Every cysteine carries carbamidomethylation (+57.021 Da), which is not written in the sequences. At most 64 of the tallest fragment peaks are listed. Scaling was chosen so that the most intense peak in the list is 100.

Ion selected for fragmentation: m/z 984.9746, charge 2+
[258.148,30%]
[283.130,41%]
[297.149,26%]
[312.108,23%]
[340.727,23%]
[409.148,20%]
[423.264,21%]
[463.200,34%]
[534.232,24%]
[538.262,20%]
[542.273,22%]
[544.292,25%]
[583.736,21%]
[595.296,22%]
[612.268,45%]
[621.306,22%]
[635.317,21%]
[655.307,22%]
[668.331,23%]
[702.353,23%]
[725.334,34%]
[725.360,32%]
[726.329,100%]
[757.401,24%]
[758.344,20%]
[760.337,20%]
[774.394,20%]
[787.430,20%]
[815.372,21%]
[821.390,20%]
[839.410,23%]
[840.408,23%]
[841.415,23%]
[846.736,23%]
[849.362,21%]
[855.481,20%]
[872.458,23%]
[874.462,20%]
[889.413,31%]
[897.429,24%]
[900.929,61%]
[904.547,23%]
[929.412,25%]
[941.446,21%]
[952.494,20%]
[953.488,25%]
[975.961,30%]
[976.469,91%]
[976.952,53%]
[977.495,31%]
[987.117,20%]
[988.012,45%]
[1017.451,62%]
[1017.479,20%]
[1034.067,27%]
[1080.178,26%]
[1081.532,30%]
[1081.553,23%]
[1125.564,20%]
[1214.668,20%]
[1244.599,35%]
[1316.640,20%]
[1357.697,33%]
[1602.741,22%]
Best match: PAQAEDLYEILDSFTEK
Probability: 90%
Runners-up: none found
Monoisotopic mass: 1967.9364 Da
Share of listed intensity explained: 36%
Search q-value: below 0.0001
Species: Homo sapiens
Observed mass: 1967.935 Da
Ions assigned:
[258.148,30%] "y2-H2O"
[283.130,41%] "none"
[297.149,26%] "none"
[312.108,23%] "none"
[340.727,23%] "none"
[409.148,20%] "none"
[423.264,21%] "none"
[463.200,34%] "none"
[534.232,24%] "none"
[538.262,20%] "none"
[542.273,22%] "none"
[544.292,25%] "none"
[583.736,21%] "none"
[595.296,22%] "none"
[612.268,45%] "b6"
[621.306,22%] "none"
[635.317,21%] "none"
[655.307,22%] "none"
[668.331,23%] "none"
[702.353,23%] "none"
[725.334,34%] "b7"
[725.360,32%] "none"
[726.329,100%] "y6"
[757.401,24%] "none"
[758.344,20%] "none"
[760.337,20%] "none"
[774.394,20%] "none"
[787.430,20%] "none"
[815.372,21%] "none"
[821.390,20%] "y7-H2O"
[839.410,23%] "y7"
[840.408,23%] "y7 13C"
[841.415,23%] "y7 13C2"
[846.736,23%] "none"
[849.362,21%] "none"
[855.481,20%] "none"
[872.458,23%] "none"
[874.462,20%] "none"
[889.413,31%] "none"
[897.429,24%] "none"
[900.929,61%] "y15++"
[904.547,23%] "none"
[929.412,25%] "none"
[941.446,21%] "none"
[952.494,20%] "y8"
[953.488,25%] "none"
[975.961,30%] "parent-H2O++"
[976.469,91%] "parent-NH3++"
[976.952,53%] "none"
[977.495,31%] "none"
[987.117,20%] "none"
[988.012,45%] "none"
[1017.451,62%] "b9"
[1017.479,20%] "none"
[1034.067,27%] "none"
[1080.178,26%] "none"
[1081.532,30%] "y9"
[1081.553,23%] "none"
[1125.564,20%] "none"
[1214.668,20%] "none"
[1244.599,35%] "y10"
[1316.640,20%] "none"
[1357.697,33%] "y11"
[1602.741,22%] "none"

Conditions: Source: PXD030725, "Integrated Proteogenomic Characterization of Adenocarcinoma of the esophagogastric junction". Organism(s): Homo sapiens. Conditions of this sample: material: esophagogastric junction tissue. Protease for the digest: trypsin. The instrument was autoflex.